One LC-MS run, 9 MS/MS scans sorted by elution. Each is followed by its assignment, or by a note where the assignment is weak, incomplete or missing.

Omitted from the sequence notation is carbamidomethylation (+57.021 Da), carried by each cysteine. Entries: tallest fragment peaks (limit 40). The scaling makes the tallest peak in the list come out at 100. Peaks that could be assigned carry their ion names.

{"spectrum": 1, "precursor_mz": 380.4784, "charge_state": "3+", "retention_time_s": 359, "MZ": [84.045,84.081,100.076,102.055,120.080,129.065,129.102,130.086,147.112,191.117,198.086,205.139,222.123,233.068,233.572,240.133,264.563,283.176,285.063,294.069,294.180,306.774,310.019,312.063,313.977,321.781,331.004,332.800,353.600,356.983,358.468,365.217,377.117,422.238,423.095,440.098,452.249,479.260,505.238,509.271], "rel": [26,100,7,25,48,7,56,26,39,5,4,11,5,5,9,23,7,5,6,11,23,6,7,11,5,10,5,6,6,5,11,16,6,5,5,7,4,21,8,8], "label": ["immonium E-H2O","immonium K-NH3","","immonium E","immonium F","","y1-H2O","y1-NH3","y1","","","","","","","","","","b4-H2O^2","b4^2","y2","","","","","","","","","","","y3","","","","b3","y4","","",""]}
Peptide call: EKEM[+15.9949]TSAFK plus an iron(III) ion in place of three protons (+52.911 Da), site not determined
P(correct): 90%

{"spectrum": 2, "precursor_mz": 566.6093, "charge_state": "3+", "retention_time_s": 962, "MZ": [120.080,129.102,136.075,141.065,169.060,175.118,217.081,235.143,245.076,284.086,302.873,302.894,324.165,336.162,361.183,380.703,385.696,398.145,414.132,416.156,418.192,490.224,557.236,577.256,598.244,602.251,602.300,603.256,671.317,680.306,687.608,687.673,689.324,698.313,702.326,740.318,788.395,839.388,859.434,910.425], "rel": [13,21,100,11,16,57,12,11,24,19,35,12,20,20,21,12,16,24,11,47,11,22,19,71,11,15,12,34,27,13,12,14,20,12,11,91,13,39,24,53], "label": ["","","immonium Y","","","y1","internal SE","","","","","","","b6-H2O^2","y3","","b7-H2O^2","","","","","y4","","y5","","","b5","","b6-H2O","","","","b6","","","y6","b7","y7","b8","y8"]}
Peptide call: [+42.0106]-KM[+15.9949]GVQSVAVYSEADR
P(correct): 40%

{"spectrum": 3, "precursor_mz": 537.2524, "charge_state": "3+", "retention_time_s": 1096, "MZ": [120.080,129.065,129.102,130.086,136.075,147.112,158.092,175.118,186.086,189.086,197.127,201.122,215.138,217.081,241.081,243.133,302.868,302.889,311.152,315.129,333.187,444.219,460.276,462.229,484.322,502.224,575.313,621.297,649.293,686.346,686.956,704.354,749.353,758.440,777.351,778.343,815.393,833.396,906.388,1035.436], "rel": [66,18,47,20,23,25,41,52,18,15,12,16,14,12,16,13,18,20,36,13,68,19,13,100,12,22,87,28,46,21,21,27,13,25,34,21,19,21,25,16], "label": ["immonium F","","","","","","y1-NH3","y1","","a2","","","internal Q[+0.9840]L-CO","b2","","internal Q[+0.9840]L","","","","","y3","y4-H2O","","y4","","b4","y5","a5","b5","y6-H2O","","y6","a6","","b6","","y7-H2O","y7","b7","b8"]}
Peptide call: SEREFQEQ[+0.9840]LESAR
P(correct): 99%
Mass error: -1.6 ppm | Matched intensity: 67% | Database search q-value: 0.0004 | Order taken from the database: S1-E2, R3-E4, S11-A12

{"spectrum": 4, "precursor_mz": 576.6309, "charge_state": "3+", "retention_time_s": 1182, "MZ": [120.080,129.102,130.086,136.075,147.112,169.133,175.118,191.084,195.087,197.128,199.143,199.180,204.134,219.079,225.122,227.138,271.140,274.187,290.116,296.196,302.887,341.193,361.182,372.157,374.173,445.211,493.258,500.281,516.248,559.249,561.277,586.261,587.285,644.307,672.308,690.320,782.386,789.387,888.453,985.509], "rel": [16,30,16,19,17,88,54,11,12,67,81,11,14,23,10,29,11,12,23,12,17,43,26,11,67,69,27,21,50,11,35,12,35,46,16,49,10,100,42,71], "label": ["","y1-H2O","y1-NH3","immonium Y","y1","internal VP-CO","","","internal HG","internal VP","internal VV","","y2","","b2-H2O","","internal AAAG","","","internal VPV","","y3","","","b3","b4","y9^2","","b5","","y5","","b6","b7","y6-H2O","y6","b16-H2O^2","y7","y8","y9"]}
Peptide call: [+42.0106]-SIMAAAGVPVVEGYHGK
P(correct): 90%
Mass error: -0.2 ppm | Matched intensity: 79% | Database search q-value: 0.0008 | Order taken from the database: S1-M3, G13-Y14

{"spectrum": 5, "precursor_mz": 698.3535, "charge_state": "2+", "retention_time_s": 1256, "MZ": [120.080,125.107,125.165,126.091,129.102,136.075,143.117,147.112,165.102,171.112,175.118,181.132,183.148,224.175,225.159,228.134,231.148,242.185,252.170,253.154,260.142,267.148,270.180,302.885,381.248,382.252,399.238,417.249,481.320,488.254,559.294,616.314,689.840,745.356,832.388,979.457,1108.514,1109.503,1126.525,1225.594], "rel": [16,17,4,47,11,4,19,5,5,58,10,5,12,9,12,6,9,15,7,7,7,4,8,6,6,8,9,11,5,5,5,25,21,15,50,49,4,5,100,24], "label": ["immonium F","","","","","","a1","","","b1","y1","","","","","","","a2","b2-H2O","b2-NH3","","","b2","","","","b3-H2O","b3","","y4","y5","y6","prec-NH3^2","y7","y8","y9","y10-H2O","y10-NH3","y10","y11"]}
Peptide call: [+42.0106]-KVFFSEGAQANR
P(correct): 90%
Mass error: -1.3 ppm | Matched intensity: 72% | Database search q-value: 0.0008 | Order taken from the database: Q9-N11

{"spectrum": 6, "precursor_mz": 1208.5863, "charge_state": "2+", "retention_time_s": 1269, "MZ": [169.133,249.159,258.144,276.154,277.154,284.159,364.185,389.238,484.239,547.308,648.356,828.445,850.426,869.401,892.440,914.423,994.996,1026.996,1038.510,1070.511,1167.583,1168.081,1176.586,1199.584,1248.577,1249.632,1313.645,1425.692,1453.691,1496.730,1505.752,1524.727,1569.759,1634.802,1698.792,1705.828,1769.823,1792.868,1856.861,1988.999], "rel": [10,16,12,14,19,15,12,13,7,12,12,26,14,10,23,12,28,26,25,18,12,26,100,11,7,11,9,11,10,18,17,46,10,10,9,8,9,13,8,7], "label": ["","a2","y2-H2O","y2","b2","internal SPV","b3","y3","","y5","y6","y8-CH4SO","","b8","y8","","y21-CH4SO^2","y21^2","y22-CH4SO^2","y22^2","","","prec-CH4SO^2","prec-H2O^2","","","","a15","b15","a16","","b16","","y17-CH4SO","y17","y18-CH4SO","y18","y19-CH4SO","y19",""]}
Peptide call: YLSPVSAEGAQGGTIAPM[+15.9949]TGTIEK with a sodium ion in place of a proton (+21.982 Da); the site is not settled
P(correct): 75%
Not ruled out: YLSPVSAEGAQGGTIAP[+15.9949]MTGTIEK + a sodium ion in place of a proton (+21.982 Da) (site open), 15%

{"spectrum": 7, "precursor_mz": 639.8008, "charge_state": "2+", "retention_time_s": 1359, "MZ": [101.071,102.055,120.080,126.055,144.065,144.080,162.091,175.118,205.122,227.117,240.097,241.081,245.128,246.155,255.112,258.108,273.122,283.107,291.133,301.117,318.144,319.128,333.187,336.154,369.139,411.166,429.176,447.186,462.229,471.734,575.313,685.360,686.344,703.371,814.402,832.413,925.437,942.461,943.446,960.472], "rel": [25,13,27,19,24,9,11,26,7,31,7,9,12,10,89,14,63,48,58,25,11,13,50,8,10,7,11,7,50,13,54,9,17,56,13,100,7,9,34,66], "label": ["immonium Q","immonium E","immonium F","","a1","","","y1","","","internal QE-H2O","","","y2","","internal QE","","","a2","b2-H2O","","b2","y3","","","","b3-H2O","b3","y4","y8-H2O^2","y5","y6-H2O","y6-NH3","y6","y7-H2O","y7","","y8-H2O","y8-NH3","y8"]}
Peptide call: [+42.0106]-EFQEQLESAR
P(correct): 80%

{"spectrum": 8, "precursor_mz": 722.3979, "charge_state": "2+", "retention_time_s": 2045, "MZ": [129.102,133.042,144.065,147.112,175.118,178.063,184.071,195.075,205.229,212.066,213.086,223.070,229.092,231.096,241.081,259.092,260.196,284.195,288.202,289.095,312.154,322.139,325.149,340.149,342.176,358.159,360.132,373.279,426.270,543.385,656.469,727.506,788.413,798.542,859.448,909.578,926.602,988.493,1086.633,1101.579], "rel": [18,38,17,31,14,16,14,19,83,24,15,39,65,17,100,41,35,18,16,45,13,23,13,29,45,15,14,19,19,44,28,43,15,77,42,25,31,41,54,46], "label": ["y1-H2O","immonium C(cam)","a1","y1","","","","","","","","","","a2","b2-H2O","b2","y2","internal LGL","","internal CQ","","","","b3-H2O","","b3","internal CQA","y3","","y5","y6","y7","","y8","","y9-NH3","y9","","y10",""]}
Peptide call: [+42.0106]-ESVCQAALGLILK
P(correct): 85%
Mass error: +0.7 ppm | Matched intensity: 57% | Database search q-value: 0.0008 | Order taken from the database: E1-S2, G9-L10

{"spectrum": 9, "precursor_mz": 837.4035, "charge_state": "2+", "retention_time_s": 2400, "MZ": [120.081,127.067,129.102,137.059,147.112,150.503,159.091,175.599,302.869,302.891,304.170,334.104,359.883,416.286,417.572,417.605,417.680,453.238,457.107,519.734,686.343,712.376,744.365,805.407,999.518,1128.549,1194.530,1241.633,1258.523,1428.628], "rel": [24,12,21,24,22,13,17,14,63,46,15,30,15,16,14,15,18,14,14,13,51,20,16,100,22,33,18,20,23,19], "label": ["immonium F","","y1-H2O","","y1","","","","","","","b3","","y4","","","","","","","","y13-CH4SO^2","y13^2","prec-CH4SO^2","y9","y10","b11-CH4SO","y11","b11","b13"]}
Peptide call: ADM[+15.9949]VIEAVFEDLGVK and a sodium ion in place of a proton (+21.982 Da), position not fixed by the fragments
P(correct): 90%

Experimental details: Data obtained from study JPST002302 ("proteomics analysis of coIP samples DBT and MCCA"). Sample species: Mus musculus. Co-immunoprecipitation proteomics from mouse hearts to examine interaction partners of BCKDH complex component DBT and of MCCA in wild type versus mitolnc-deficient mice. Specific antibody pull-downs are compared with IgG control pull-downs, with three biological replicates per group, each analysed as several runs. Sample conditions: genotype: wild type; treatment: anti-MCCA antibody pull-down. The protease used was trypsin. How were the spectra acquired? On Q Exactive, using HCD.